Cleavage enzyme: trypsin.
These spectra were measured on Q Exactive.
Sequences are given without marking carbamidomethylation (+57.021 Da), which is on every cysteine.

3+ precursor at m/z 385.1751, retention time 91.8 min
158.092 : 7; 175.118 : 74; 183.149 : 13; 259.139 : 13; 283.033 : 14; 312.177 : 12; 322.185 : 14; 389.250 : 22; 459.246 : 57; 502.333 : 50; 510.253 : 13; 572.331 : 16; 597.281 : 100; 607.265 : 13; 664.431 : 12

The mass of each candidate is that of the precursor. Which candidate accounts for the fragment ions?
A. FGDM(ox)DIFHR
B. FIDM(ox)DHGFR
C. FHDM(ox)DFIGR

Answer: A, FGDM(ox)DIFHR.

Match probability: 0.99
Explained peaks:
175.118  y1
312.177  y2
459.246  y3
572.331  y4
158.092  y1-17